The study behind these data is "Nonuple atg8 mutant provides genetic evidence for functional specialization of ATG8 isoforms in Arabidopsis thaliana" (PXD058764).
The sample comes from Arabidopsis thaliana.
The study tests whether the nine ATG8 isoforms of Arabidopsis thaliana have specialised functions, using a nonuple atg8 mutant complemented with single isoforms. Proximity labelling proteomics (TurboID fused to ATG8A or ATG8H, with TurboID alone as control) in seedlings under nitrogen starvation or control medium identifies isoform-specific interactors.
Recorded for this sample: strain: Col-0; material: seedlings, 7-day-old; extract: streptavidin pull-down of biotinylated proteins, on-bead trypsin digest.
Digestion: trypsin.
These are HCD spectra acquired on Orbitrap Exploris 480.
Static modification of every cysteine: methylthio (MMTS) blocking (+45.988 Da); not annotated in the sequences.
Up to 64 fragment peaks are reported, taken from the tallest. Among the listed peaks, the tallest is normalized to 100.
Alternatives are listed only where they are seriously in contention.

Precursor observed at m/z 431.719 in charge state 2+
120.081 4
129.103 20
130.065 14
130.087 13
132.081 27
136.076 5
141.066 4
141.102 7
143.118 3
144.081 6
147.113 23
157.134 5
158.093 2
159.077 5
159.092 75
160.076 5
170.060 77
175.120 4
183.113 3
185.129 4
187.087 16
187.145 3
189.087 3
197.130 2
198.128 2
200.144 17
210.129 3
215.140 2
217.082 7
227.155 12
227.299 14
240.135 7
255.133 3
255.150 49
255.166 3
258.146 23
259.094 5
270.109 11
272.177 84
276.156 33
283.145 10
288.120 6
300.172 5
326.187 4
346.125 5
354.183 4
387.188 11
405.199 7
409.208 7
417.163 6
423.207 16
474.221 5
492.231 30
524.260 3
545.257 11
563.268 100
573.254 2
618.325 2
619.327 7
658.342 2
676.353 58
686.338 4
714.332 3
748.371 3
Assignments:
147.113 → y1
276.156 → y2
405.199 → y3
492.231 → y4
563.268 → y5
676.353 → y6
300.172 → b2
129.103 → y1-H2O
130.087 → y1-NH3
258.146 → y2-H2O
387.188 → y3-H2O
474.221 → y4-H2O
545.257 → y5-H2O
658.342 → y6-H2O
272.177 → a2
423.207 → p-NH3++
141.066 → internal-AS-H2O
157.134 → internal-IA-CO
159.077 → internal-AS
185.129 → internal-IA
189.087 → internal-SE-CO
217.082 → internal-SE
259.094 → internal-EE
270.109 → internal-ASE-H2O
288.120 → internal-ASE
346.125 → internal-SEE
417.163 → internal-ASEE
159.092 → imm. W
Best hit: WIASEEK, 99%
Modifications: none
Elemental formula: C39H59N9O13
Calculated mass: 861.4232 Da
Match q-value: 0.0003